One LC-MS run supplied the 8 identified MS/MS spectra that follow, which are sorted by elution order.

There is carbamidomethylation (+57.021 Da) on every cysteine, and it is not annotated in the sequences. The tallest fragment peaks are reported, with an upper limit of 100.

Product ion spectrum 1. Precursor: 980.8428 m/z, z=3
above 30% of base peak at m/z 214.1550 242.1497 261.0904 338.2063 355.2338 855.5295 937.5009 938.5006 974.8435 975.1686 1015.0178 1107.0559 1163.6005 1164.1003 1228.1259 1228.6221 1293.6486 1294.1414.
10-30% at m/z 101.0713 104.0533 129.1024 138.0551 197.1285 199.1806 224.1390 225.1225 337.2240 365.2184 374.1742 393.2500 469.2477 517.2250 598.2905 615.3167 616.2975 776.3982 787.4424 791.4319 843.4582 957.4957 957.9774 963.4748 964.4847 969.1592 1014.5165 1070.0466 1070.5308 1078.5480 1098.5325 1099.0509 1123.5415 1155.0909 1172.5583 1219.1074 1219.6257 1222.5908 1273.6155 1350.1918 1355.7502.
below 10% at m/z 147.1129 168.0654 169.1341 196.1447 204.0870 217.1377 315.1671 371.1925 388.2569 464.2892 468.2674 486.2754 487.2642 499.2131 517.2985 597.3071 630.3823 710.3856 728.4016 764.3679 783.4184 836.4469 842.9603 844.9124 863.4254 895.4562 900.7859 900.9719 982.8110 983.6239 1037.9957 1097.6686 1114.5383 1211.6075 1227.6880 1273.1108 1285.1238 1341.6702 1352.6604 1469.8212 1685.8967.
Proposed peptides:
* QLLMELGQNNDSEIEENKPKLEQLK | 0.99
Mass error: +5.3 ppm
Explained intensity: 64%
Ion assignments: 1107.0559 y19 2+; 975.1686 p-NH3 3+; 1164.1003 y20 2+ 13C; 242.1497 b2; 214.1550 a2; 355.2338 b3; 1294.1414 y22 2+ 13C; 1228.6221 y21 2+ 13C; 1163.6005 y20 2+; 855.5295 y7; 974.8435 p-H2O 3+; 338.2063 b3-NH3; 1015.0178 y17 2+ 13C; 261.0904 internal ME; 1293.6486 y22 2+; 1228.1259 y21 2+; 598.2905 b5-NH3; 1014.5165 y17 2+; 1350.1918 y23 2+; 374.1742 internal LME; 469.2477 b4-NH3; 615.3167 b5; 1355.7502 y11; 101.0713 a1; 957.4957 y16 2+; 1155.0909 y20-NH3 2+; 224.1390 b2-H2O; 225.1225 b2-NH3; 129.1024 y1-H2O; 337.2240 b3-H2O; 843.4582 y14 2+ 13C; 104.0533 imm M; 1078.5480 y18 2+; 1219.1074 y21-H2O 2+; 1285.1238 y22-NH3 2+; 597.3071 b5-H2O; 842.9603 y14 2+; 486.2754 b4; 728.4016 b6; 1097.6686 y9; 388.2569 y3; 468.2674 b4-H2O; 710.3856 b6-H2O; 983.6239 y8; 517.2985 y4; 1341.6702 y23-NH3 2+; 147.1129 y1; 630.3823 y5; 371.1925 internal LEQ

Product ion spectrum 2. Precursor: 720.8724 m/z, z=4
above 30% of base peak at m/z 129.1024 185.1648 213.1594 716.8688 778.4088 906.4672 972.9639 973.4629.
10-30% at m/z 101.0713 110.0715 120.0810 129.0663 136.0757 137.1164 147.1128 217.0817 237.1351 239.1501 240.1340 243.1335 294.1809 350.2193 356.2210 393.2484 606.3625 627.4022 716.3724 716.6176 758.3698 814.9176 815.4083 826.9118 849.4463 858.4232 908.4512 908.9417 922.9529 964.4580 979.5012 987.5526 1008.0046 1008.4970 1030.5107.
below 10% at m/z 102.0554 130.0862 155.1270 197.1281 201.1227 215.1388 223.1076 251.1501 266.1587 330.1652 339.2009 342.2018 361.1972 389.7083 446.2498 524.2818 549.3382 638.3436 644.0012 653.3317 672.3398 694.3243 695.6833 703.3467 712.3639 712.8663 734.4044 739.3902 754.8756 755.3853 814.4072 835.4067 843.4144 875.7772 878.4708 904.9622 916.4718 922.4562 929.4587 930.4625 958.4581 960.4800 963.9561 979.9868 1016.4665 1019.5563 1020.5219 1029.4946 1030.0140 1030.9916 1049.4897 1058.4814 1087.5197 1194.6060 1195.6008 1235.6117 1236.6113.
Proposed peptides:
* QKVGELKDDDFEKISELGAGN(+0.98)GGVVFK | 0.90
Mass error: +1.8 ppm
Explained intensity: 43%
Ion assignments: 778.4088 y8; 906.4672 y10; 129.1024 y1-H2O; 716.8688 p-NH3 4+ 13C; 120.0810 b2-H2O 2+; 606.3625 y6; 858.4232 b15-NH3 2+; 294.1809 y2; 849.4463 y9; 240.1340 b2-NH3; 716.6176 p-NH3 4+; 239.1501 b2-H2O; 393.2484 y3; 716.3724 p-H2O 4+; 147.1128 y1; 101.0713 a1; 758.3698 b13-NH3 2+; 922.9529 b16-NH3 2+; 1008.0046 b18-NH3 2+; 814.9176 b14-NH3 2+; 1019.5563 y11; 339.2009 b3-NH3; 549.3382 y5; 102.0554 imm E; 389.7083 y8 2+; 361.1972 y7 2+; 694.3243 b12-NH3 2+; 922.4562 b16-H2O 2+; 524.2818 b5-H2O; 130.0862 y1-NH3; 330.1652 internal ISE; 197.1281 y3 2+

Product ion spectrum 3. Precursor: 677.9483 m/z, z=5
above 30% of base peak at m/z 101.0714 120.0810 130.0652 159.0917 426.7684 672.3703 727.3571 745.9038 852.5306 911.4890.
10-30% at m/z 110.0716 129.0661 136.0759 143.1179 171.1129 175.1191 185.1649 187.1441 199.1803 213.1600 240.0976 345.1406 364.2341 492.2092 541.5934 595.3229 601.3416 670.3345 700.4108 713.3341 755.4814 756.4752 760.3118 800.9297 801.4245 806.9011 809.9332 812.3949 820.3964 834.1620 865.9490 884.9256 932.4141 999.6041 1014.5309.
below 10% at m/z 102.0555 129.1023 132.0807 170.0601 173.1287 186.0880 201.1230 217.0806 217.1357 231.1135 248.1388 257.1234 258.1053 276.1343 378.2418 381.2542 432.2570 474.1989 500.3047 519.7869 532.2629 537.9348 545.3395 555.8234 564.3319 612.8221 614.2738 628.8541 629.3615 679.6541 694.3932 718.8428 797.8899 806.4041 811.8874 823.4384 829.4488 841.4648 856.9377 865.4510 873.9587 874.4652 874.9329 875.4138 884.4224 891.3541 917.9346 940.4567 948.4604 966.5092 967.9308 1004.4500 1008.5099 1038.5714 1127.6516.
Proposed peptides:
* ILHGFKDQVGEDNWQQFSEQFPPLLKER | 0.99
Mass error: +4.7 ppm
Explained intensity: 61%
Ion assignments: 852.5306 y7; 159.0917 imm W; 120.0810 imm F; 727.3571 b13 2+; 426.7684 y7 2+; 745.9038 y12 2+; 672.3703 y11 2+; 101.0714 imm Q; 809.9332 y13 2+; 801.4245 y13-NH3 2+; 755.4814 y6; 999.6041 y8; 820.3964 b14 2+; 364.2341 b3; 110.0716 imm H; 345.1406 internal SEQ; 865.9490 y14-NH3 2+ 13C; 670.3345 b12 2+; 492.2092 internal QFSE; 175.1191 y1; 884.9256 b15 2+ 13C; 800.9297 y13-H2O 2+; 199.1803 a2; 812.3949 b14-NH3 2+ 13C; 865.4510 y14-NH3 2+; 874.4652 y14 2+ 13C; 718.8428 b13-NH3 2+; 102.0555 imm E; 545.3395 y4; 500.3047 y8 2+; 884.4224 b15 2+; 276.1343 internal QF; 555.8234 y9-NH3 2+; 629.3615 y10 2+ 13C; 811.8874 b14-NH3 2+; 628.8541 y10 2+; 217.0806 internal SE; 1127.6516 y9; 248.1388 internal QF-CO; 432.2570 y3; 948.4604 b16 2+; 875.4138 b15-H2O 2+; 612.8221 b11 2+; 1038.5714 b9; 519.7869 b9 2+; 564.3319 y9 2+; 378.2418 y6 2+; 873.9587 y14 2+; 257.1234 internal QQ

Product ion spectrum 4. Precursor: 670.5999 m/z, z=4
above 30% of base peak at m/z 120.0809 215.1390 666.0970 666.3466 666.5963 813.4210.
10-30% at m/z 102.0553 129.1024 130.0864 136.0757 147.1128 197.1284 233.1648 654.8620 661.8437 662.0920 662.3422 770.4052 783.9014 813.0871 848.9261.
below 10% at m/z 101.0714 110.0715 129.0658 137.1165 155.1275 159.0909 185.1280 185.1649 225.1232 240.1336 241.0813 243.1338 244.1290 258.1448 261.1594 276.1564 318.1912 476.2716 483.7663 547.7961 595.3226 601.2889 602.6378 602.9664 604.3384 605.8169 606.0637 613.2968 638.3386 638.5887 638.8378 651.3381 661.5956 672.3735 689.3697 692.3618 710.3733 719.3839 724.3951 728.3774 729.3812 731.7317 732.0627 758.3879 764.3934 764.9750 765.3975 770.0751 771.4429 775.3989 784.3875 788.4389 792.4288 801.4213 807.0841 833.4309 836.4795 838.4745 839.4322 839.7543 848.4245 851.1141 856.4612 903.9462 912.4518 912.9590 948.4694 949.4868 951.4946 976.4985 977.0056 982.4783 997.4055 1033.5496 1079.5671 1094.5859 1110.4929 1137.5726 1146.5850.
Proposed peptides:
* EIEDKLKQEEETLSFIRDSLEK | 0.99
Mass error: +2.0 ppm
Explained intensity: 73%
Ion assignments: 666.3466 p-NH3 4+; 666.5963 p-NH3 4+ 13C; 666.0970 p-H2O 4+; 215.1390 a2; 120.0809 imm F; 813.4210 y20 3+ 13C; 129.1024 y1-H2O; 233.1648 internal FI-CO; 813.0871 y20 3+; 102.0553 a1; 147.1128 y1; 770.4052 y19 3+ 13C; 783.9014 y13 2+; 848.9261 y14 2+ 13C; 130.0864 y1-NH3; 654.8620 y11 2+; 243.1338 b2; 848.4245 y14 2+; 732.0627 y18 3+ 13C; 710.3733 b6-H2O; 719.3839 y12 2+; 770.0751 y19 3+; 261.1594 internal FI; 912.9590 y15 2+ 13C; 225.1232 b2-H2O; 547.7961 y9 2+; 1094.5859 y9; 731.7317 y18 3+; 101.0714 imm Q; 476.2716 y4; 903.9462 y15-NH3 2+; 604.3384 y10 2+; 638.8378 y21 4+ 13C2; 651.3381 y16 3+; 775.3989 y13-NH3 2+; 258.1448 y2-H2O; 977.0056 y16 2+ 13C; 912.4518 y15 2+; 276.1564 y2; 638.5887 y21 4+ 13C; 483.7663 b8-H2O 2+; 244.1290 internal DK; 638.3386 y21 4+; 838.4745 b7-H2O; 976.4985 y16 2+; 728.3774 b6; 613.2968 b10-NH3 2+

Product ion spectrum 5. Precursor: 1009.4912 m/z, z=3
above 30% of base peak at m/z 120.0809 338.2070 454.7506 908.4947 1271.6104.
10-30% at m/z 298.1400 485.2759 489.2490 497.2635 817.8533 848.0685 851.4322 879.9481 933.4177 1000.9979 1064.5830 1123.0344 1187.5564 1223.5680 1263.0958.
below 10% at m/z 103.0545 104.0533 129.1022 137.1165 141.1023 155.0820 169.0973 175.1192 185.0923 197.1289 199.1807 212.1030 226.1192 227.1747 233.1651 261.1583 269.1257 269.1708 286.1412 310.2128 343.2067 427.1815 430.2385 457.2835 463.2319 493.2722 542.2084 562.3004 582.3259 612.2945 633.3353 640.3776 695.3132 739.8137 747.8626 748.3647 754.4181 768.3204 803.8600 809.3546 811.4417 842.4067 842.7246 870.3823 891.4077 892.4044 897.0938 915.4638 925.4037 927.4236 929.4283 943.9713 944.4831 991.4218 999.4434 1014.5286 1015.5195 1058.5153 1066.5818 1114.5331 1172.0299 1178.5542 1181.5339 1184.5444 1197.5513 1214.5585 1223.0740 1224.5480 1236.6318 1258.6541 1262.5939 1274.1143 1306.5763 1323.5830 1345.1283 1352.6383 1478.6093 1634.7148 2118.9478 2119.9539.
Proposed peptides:
* (-17.03)-QLLFPAEEDNGAGPPRDGDGVPGGGPLSPAR | 0.99
Mass error: -0.4 ppm
Explained intensity: 71%
Ion assignments: 120.0809 imm F; 1271.6104 y27 2+; 908.4947 y10; 454.7506 y10 2+; 338.2070 b3; 1064.5830 y12; 851.4322 y18 2+; 879.9481 y19 2+; 298.1400 internal PAE; 1187.5564 y25 2+; 1123.0344 y24 2+; 485.2759 b4; 1223.5680 y26 2+ 13C; 1000.9979 y22 2+; 1263.0958 y27-NH3 2+; 1058.5153 y23 2+; 897.0938 y28 3+; 310.2128 a3; 1223.0740 y26 2+; 169.0973 internal PA; 811.4417 y9; 427.1815 internal PAEE; 542.2084 internal PAEED; 457.2835 a4; 141.1023 internal PA-CO; 343.2067 y3; 943.9713 y21 2+; 2119.9539 b21 13C; 1236.6318 y14; 430.2385 y4; 233.1651 internal LF-CO; 227.1747 internal LL; 915.4638 y20 2+; 212.1030 internal PGG; 1214.5585 y26-NH3 2+; 1178.5542 y25-H2O 2+; 1197.5513 b11; 640.3776 y6; 1262.5939 y27-H2O 2+; 185.0923 internal SP; 754.4181 y8; 2118.9478 b21; 1345.1283 y28 2+; 155.0820 internal GP; 175.1192 y1; 261.1583 internal LF; 226.1192 internal AGP; 199.1807 internal LL-CO; 269.1257 internal PGGG; 582.3259 b5; 1114.5331 y24-NH3 2+; 197.1289 a2

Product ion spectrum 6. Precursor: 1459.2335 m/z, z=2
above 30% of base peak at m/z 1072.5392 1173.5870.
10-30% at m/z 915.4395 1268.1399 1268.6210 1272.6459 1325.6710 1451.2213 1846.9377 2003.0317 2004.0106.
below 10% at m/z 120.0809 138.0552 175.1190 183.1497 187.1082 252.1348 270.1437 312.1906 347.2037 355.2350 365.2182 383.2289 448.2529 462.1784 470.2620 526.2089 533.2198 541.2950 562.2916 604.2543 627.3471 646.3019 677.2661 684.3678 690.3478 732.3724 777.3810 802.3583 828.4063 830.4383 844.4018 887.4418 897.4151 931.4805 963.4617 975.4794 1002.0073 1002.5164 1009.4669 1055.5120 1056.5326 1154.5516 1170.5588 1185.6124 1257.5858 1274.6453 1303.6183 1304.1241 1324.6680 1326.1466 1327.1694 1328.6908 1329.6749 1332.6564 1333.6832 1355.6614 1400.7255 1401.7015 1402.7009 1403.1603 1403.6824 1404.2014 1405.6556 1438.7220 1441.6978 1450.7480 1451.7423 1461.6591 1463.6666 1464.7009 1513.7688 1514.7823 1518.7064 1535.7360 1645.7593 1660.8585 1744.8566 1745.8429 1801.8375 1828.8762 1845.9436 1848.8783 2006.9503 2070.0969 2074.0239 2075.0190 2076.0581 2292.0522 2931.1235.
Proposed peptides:
* LPTAPFGCAPGTSFLQVTPPTSQNTTAR | 0.99
Mass error: +2.9 ppm
Explained intensity: 58%
Ion assignments: 1072.5392 y10; 1173.5870 y11; 915.4395 b9; 2003.0317 y19; 1846.9377 b18 13C; 1272.6459 y12; 1268.1399 y24 2+; 1845.9436 b18; 1400.7255 y13; 383.2289 b4; 175.1190 y1; 1402.7009 y27 2+; 975.4794 y9; 1055.5120 y10-NH3; 1828.8762 b18-NH3; 690.3478 y6; 270.1437 internal PTA; 1744.8566 b17; 887.4418 a9; 844.4018 b8; 365.2182 b4-H2O; 897.4151 b9-H2O; 533.2198 internal PFGCA; 562.2916 y5; 355.2350 a4; 120.0809 imm F; 1170.5588 b12; 684.3678 b7; 448.2529 y4; 777.3810 y7; 183.1497 a2; 347.2037 y3; 1513.7688 y14; 2074.0239 y20; 1660.8585 y15; 312.1906 b3; 627.3471 b6; 252.1348 internal PTA-H2O; 1303.6183 y25 2+; 462.1784 internal PFGC; 1002.0073 y19 2+; 1257.5858 b13

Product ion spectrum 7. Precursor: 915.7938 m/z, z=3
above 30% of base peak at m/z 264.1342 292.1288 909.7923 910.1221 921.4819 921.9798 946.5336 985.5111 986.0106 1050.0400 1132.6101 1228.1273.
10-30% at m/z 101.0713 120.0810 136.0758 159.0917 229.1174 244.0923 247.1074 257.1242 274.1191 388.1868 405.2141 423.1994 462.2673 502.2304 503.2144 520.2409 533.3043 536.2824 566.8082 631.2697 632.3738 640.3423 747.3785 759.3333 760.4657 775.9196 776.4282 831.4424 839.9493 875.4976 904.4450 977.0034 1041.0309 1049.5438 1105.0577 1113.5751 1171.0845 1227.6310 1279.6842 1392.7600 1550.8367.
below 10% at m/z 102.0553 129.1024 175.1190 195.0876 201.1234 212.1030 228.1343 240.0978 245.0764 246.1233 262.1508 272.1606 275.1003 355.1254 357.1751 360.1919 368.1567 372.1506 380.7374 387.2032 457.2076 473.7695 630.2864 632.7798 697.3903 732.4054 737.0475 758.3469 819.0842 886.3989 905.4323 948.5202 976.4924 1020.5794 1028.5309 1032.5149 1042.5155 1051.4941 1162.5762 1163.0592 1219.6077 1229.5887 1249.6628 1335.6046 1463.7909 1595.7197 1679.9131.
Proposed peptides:
* QYLDQQQYQSALFWADKVASLSR | 0.99
Mass error: +1.4 ppm
Explained intensity: 82%
Ion assignments: 910.1221 p-NH3 3+; 909.7923 p-H2O 3+; 264.1342 a2; 921.9798 y16 2+ 13C; 986.0106 y17 2+ 13C; 292.1288 b2; 1228.1273 y21 2+ 13C; 1132.6101 y10; 921.4819 y16 2+; 1050.0400 y18 2+ 13C; 946.5336 y9; 985.5111 y17 2+; 1171.0845 y20 2+; 136.0758 imm Y; 533.3043 y5; 1279.6842 y11; 120.0810 imm F; 1049.5438 y18 2+; 839.9493 y15 2+; 405.2141 b3; 1041.0309 y18-NH3 2+; 388.1868 b3-NH3; 1227.6310 y21 2+; 1113.5751 y19 2+; 776.4282 y14 2+ 13C; 760.4657 y7; 775.9196 y14 2+; 875.4976 y8; 566.8082 y10 2+; 632.3738 y6; 503.2144 b4-NH3; 101.0713 a1; 159.0917 imm W; 640.3423 y11 2+; 244.0923 internal DQ; 977.0034 y17-NH3 2+; 229.1174 internal LD; 1392.7600 y12; 502.2304 b4-H2O; 1105.0577 y19-NH3 2+; 520.2409 b4; 1550.8367 y14; 274.1191 b2-H2O; 257.1242 internal QQ; 631.2697 b5-NH3; 831.4424 y15-NH3 2+; 759.3333 b6-NH3; 462.2673 y4; 732.4054 y13 2+; 1463.7909 y13; 1162.5762 y20-NH3 2+; 357.1751 internal LDQ; 372.1506 internal DQQ; 886.3989 b7-H2O; 275.1003 b2-NH3; 380.7374 y7 2+; 1335.6046 b11-H2O; 473.7695 y9 2+; 387.2032 b3-H2O; 175.1190 y1; 630.2864 b5-H2O; 262.1508 y2; 201.1234 internal SL; 272.1606 internal SAL; 758.3469 b6-H2O

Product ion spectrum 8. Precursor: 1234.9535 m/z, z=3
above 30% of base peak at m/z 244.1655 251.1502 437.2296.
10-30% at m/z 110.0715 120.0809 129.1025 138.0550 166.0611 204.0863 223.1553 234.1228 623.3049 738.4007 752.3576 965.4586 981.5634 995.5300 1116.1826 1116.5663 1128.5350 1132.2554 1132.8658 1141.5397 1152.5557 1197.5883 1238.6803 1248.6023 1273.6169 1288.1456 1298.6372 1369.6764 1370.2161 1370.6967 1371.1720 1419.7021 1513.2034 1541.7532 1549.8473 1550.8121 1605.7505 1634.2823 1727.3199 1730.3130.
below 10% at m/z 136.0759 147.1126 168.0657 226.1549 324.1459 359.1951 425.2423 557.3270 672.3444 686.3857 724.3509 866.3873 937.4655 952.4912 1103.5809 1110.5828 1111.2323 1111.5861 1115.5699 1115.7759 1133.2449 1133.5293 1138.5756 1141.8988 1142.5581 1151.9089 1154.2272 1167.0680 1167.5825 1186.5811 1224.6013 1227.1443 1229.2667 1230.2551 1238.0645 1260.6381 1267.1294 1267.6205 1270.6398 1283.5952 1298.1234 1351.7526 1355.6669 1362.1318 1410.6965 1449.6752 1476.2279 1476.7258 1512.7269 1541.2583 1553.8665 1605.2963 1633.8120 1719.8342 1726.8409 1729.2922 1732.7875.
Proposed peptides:
* IHWWENVYGFDMSCIKDVAIKEPLVDVVDPK | 0.99
Mass error: +3.4 ppm
Explained intensity: 47%
Ion assignments: 244.1655 y2; 251.1502 b2; 437.2296 b3; 965.4586 b7; 981.5634 y9; 110.0715 imm H; 1128.5350 b8; 120.0809 imm F; 623.3049 b4; 1288.1456 y23 2+; 223.1553 a2; 129.1025 y1-H2O; 1730.3130 b29 2+; 752.3576 b5; 1238.6803 y11; 1369.6764 y24 2+; 1476.7258 y26 2+ 13C; 866.3873 b6; 1111.5861 y10 13C; 1726.8409 y29 2+; 557.3270 y5; 136.0759 imm Y; 1110.5828 y10; 1229.2667 p-NH3 3+; 1633.8120 y28 2+; 226.1549 y2-H2O; 359.1951 y3; 672.3444 y6; 147.1126 y1; 724.3509 a5; 324.1459 internal HW; 1476.2279 y26 2+; 1410.6965 y25-NH3 2+; 937.4655 a7

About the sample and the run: This sample is of Homo sapiens origin. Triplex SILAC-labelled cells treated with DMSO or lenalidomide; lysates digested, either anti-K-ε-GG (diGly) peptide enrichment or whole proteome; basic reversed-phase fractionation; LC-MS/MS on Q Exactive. Conditions of this sample: extract: whole proteome; method: triplex SILAC (light/medium/heavy), basic reversed-phase fractionation, Q Exactive; silac mix: light DMSO, medium lenalidomide 1 uM, heavy lenalidomide 10 uM; fraction: 02. Digestion was done with trypsin. Precursor fragmentation: HCD.